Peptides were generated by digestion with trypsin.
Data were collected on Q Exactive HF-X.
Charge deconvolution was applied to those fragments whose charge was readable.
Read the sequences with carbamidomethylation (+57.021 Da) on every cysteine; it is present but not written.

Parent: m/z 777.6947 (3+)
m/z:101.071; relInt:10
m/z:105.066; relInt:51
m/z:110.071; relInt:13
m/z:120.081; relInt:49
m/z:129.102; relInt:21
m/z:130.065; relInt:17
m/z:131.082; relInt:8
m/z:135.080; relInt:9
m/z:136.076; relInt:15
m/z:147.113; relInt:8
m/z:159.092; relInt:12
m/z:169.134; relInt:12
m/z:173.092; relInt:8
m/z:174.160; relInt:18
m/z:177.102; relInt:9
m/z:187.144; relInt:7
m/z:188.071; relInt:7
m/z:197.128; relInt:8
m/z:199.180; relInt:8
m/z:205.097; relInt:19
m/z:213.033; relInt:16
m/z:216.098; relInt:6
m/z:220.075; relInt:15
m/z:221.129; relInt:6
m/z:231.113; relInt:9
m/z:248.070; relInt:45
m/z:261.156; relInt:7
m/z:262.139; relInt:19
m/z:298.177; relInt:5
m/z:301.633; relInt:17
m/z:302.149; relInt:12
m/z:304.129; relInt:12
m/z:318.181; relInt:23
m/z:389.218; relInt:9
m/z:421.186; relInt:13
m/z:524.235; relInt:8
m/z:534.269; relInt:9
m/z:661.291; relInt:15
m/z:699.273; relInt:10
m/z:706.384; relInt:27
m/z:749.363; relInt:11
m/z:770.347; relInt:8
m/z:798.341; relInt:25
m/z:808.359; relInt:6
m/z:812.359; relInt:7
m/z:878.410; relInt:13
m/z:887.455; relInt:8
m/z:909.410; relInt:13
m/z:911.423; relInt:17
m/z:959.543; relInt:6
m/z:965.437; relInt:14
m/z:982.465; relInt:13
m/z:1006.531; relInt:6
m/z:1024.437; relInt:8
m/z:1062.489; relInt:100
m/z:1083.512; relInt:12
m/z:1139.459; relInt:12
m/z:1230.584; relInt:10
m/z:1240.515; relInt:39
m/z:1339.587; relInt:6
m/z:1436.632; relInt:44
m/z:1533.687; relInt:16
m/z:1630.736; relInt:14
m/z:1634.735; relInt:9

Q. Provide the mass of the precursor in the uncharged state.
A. With 1.00728 as the proton mass, (m/z − 1.00728) × 3 = 2330.062 Da.

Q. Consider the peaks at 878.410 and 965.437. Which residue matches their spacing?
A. A difference of 87.027 is observed; it matches serine (S), residue mass 87.032.

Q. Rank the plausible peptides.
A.
1. GFLAWYSAGSTQPSESQLCGGK, 0.99

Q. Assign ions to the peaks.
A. 147.113 [y1], 261.156 [y3], 131.082 [y3^2], 421.186 [y4], 534.269 [y5], 749.363 [y7], 878.410 [y8], 965.437 [y9], 1062.489 [y10], 205.097 [b2], 318.181 [b3], 389.218 [b4], 129.102 [y1-H2O], 177.102 [a2], 216.098 [int SAG], 101.071 [imm. Q], 120.081 [imm. F], 136.076 [imm. Y], 159.092 [imm. W]

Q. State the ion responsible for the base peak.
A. What appears at m/z 1062.489 is y10, namely the last 10 residues (PSESQLCGGK), charge 1+.